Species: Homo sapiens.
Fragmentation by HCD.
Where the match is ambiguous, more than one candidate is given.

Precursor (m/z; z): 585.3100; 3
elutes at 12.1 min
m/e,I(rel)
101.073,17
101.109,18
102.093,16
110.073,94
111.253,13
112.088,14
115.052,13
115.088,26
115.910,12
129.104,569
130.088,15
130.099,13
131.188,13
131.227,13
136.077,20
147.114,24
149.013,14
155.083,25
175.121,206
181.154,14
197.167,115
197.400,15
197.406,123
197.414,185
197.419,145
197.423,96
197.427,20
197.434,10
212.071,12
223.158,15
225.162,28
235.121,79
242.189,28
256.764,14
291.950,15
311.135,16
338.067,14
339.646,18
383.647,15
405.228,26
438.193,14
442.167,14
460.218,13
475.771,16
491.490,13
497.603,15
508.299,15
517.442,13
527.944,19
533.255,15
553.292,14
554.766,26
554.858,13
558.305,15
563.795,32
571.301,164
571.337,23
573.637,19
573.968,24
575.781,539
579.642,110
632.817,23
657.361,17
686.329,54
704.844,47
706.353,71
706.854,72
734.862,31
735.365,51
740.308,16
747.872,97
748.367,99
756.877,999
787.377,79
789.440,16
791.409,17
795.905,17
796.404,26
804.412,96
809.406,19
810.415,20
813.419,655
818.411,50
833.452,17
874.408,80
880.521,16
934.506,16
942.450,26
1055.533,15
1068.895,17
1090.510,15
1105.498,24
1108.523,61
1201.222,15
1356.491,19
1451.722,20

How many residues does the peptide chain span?
Length: 15 residues.

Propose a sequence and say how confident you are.
KLTFRPHSTDSATHR (confidence 99%)

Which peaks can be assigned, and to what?
mz,ion
101.109,a1
110.073,imm. H
112.088,imm. R-NH3
175.121,y1
225.162,b2-NH3
235.121,int PH
242.189,b2
405.228,int TFR
475.771,b8-NH3²⁺
553.292,y5-H2O
554.766,y10²⁺
571.301,y5
579.642,prec-NH3³⁺
632.817,y11²⁺
686.329,y6
706.353,y12²⁺
706.854,y12²⁺ M+1
747.872,y13-H2O²⁺
748.367,y13-NH3²⁺
756.877,y13²⁺
787.377,y7
804.412,y14-H2O²⁺
813.419,y14²⁺
874.408,y8
880.521,b7
1090.510,y10-H2O
1108.523,y10

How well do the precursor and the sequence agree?
The theoretical value, m/z 585.3079, yields a relative error of +3.5 ppm.

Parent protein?
RNA polymerase-associated protein LEO1 (LEO1, Q8WVC0), residues 488 to 502.

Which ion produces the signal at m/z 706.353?
The signal at m/z 706.353 is annotated y12²⁺: the last 12 residues (FRPHSTDSATHR), charge 2+.